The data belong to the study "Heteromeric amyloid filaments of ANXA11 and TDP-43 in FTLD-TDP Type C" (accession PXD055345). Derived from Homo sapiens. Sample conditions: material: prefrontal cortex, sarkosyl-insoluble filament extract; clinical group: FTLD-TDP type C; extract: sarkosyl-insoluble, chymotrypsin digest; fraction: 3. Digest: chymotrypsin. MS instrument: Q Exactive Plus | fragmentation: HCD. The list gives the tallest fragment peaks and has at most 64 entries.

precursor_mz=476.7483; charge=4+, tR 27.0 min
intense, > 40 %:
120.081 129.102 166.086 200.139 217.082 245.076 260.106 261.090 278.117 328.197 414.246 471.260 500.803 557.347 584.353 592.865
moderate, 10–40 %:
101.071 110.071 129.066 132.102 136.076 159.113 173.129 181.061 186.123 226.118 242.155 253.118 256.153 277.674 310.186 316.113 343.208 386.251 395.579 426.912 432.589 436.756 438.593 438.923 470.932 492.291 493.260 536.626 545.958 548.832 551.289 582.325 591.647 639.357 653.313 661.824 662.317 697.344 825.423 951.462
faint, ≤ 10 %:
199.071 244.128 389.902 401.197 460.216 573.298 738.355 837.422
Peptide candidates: {"SVRAPAGADKNVNRSQSF": "99%"}
Modified residues: none | Molecular formula: C79H130N28O27 | Mass error: -1.0 ppm | Explained intensity: 24% | Backbone bonds with an ion: 12 of 17 | Protein match: Caskin-1 (CASKIN1, Q8WXD9) | Residues: 919-936 | Precursor neutral mass: 1902.964 Da | Residues the ladder does not order: S1-V2, A8-D9, N13-Q16
Fragment assignments: Q immonium = 101.071, F immonium = 120.081, a2 = 159.113, y1 = 166.086, int PAG = 226.118, y2 = 253.118, b5++ = 256.153, b3 = 343.208, a4 = 386.251, b4 = 414.246, b16+++ = 551.289, y16+++ = 573.298, b7 = 639.357, y12-NH3++ = 653.313, y12++ = 661.824, y13++ = 697.344, y6 = 738.355, b9 = 825.423, y7 = 837.422, y8 = 951.462